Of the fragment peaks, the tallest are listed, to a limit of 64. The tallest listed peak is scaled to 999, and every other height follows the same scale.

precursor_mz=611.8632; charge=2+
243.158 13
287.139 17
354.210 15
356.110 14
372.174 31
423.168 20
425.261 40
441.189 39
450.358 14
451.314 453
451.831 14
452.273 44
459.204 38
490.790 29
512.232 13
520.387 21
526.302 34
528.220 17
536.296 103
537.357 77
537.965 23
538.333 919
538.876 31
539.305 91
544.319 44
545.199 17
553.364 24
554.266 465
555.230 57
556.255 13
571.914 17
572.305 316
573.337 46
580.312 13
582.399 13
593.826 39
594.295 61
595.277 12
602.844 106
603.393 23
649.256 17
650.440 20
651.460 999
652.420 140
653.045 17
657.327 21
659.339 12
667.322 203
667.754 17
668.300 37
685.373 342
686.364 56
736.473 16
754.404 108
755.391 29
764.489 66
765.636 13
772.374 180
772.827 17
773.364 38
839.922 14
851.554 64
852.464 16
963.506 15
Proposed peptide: ELESIISK[+304.2071] [very high, 99%]
Mods: a TMTpro tag on K8; Chemical formula: C48[13C]7H96N10[15N]2O18; Calculated monoisotopic mass: 1221.7141 Da; Error: -1.8 ppm; Share of listed intensity explained: 72%; Bond coverage: 6 of 7; Protein: ADP-ribosyl cyclase/cyclic ADP-ribose hydrolase 1 (CD38, P28907); Position in protein: 261-268; Precursor neutral mass: 1221.712 Da; Residues whose order the peaks leave open: E1-L2
Fragment ions: b(3) = 372.17, b(4)-18 = 441.19, y(1) = 451.31, b(4) = 459.20, y(6)^2+ = 490.79, y(2) = 538.33, b(5)-18 = 554.27, b(5) = 572.31, precursor-18^2+ = 602.84, y(3) = 651.46, b(6) = 685.37, b(7)-18 = 754.40, y(4) = 764.49, b(7) = 772.37, b(7) M+1 = 773.36, y(5) = 851.55

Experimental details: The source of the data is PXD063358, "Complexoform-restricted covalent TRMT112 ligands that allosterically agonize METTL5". The sample originates from Homo sapiens. Sample details: strain: Ramos; material: cells; extract: streptavidin enrichment of probe-labelled proteins (protein-directed ABPP); method: TMT multiplex, MS3, Orbitrap; multiplexed conditions: DMSO or competitors FWG-1A, FWG-1B, FWG-2A, FWG-2B (50 µM, 3 h) followed by alkyne probes FWG-3A, FWG-3B, FWG-4A, FWG-4B (10 µM, 1 h); fraction: 05. Peptides were produced with trypsin as the protease. The spectra were recorded with CID fragmentation.